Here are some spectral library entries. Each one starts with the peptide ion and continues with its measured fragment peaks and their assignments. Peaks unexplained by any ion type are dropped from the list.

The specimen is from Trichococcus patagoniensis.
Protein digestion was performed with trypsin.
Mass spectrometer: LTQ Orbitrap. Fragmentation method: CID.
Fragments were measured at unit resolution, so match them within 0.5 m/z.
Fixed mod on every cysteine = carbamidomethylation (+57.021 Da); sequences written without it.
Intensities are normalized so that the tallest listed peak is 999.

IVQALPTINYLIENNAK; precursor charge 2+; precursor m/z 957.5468
412.08 63 b4
497.38 38 a5
525.00 229 b5
526.03 37 b5 isotope
851.23 64 y15(2+)
1226.41 27 b11
1389.49 999 y12
1390.49 303 y12 isotope
1573.71 23 y14
P(correct): 0.99

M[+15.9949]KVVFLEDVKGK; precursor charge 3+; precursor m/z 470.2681
216.18 80 y4(2+)
329.21 358 y6-H2O(2+)
338.21 223 y6(2+)
367.61 205 b6(2+)
394.68 193 y7(2+)
431.30 209 y4
474.19 128 b4
517.82 146 y9(2+)
546.13 729 y5
567.35 298 y10(2+)
603.53 169 b10(2+)
621.25 999 b5
622.17 194 b5 isotope
631.78 87 b11(2+) or y11(2+)
675.19 943 y6
734.19 528 b6
735.24 76 b6 isotope
788.36 163 y7
863.31 133 b7
1077.21 71 b9
P(correct): 0.99

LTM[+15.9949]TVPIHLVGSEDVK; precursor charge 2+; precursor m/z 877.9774
445.11 31 b4-H2O
544.01 111 b5-H2O
562.14 52 b5
634.31 36 y6
733.06 35 y7
770.90 41 y14(2+)
868.92 112 precursor-H2O(2+)
983.43 65 y9
1121.44 46 b10
1175.44 28 y11-H2O
1193.47 999 y11
1194.53 130 y11 isotope
1265.28 22 b12
1292.52 31 y12
1393.49 30 y13
1394.75 29 b13
1491.62 30 b14-H2O
1509.37 146 b14
P(correct): 0.99

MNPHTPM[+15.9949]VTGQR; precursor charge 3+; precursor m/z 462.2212
175.26 66 y1
246.09 70 b2
360.27 189 y3
402.72 48 y7(2+)
413.18 113 b7(2+)
521.71 101 y9(2+)
553.34 113 a5
560.24 122 y5
561.38 348 y10-H2O(2+)
570.28 999 y10(2+)
804.27 35 y7
P(correct): 0.98

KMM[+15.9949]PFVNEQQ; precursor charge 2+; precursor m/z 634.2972
275.14 67 y2
407.07 355 b3
496.86 88 b8(2+)
517.93 439 y4
561.02 118 b9(2+) or y9-H2O(2+)
617.16 205 y5
625.39 169 precursor-H2O(2+)
651.22 107 b5
732.15 34 b6-H2O
750.25 999 b6
844.25 79 y7-NH3
861.21 512 y7
864.11 123 b7
993.05 196 b8
1008.20 79 y8
1121.16 569 b9
P(correct): 0.95

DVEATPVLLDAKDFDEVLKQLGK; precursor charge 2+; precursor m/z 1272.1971
825.28 137 b8
914.36 444 y8
1014.67 999 y18(2+)
1100.54 259 y20(2+)
1114.37 344 b20(2+)
1165.08 214 y21(2+)
1176.34 279 y10
1177.53 132 y10 isotope
1214.80 624 y22(2+)
1291.50 213 y11
1367.46 290 b13
1368.36 134 b13 isotope
1490.59 644 y13
1491.65 361 y13 isotope
1514.71 136 b14
1515.89 128 b14 isotope
1629.59 368 b15
1630.62 211 b15 isotope
1718.64 250 y15
1831.71 219 y16
P(correct): 0.99